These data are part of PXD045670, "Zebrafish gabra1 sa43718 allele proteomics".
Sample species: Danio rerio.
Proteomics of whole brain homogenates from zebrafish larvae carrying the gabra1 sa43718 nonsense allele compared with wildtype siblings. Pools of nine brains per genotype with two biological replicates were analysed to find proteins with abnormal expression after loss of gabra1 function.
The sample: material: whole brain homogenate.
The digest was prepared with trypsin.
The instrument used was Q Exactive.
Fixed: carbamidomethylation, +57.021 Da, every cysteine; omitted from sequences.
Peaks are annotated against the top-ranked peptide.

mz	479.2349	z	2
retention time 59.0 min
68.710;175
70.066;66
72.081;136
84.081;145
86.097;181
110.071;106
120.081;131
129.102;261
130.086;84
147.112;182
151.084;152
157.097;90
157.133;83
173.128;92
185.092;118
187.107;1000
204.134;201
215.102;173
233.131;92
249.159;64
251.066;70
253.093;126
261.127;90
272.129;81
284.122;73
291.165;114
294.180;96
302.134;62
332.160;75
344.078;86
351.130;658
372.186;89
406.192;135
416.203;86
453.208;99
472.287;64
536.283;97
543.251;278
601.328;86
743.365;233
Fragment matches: 147.112: y1+ | 204.134: y2+ | 291.165: y3+ | 406.192: y4+ | 543.251: y5+ | 272.129: y5++ | 743.365: y7+ | 372.186: y7++ | 215.102: b2+ | 302.134: b3+ | 129.102: y1-H2O+ | 130.086: y1-NH3+ | 284.122: b3-H2O+ | 187.107: a2+ | 253.093: internal HD | 453.208: internal SIHD | 72.081: imm(V) | 84.081: imm(K-NH3) | 86.097: imm(L/I) | 110.071: imm(H)
Peptide: DVSIHDSGK (0.99)
Formula: C39H64N12O16
Theoretical neutral mass: 956.4563 Da
Precursor error: -1.1 ppm
Bond coverage: 7 of 8
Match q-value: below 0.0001
Protein match: Peptidyl-prolyl cis-trans isomerase (ppib, Q6PBW4)
Protein's organism: Danio rerio
Order not fixed by the main ion series: D1-V2